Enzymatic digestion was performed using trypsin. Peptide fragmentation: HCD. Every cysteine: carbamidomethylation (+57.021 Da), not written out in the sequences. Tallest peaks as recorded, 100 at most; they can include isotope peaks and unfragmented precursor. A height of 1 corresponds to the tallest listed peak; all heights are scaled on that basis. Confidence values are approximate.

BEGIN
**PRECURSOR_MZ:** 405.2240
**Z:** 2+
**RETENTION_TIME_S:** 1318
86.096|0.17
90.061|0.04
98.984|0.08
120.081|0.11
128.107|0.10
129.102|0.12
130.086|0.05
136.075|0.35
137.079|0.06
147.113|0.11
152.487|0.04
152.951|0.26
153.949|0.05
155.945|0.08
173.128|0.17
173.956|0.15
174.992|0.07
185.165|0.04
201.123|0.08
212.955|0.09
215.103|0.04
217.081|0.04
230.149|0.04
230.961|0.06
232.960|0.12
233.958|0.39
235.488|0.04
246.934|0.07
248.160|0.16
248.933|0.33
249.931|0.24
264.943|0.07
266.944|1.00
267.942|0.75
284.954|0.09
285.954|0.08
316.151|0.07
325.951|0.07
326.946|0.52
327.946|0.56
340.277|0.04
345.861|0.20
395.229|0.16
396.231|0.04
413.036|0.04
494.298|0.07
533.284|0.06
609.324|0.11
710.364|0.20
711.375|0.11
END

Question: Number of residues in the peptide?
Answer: Residue count: 7.

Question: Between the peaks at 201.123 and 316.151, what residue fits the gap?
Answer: It works out to 115.028, which fits aspartate (D) (residue mass 115.027).

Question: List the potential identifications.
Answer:
  VTDVFTK (prob. 99%)

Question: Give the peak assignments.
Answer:
Imm-F: 120.081
y1-H2O: 129.102
y1-NH3: 130.086
y1: 147.113
a2: 173.128
b2: 201.123
y2-H2O: 230.149
y2: 248.160
b3: 316.151
y3: 395.229
y3 13C: 396.231
y4: 494.298
y5: 609.324
y6: 710.364

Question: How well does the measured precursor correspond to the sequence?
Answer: m/z calculated: 405.2238. Resulting error: +0.5 ppm.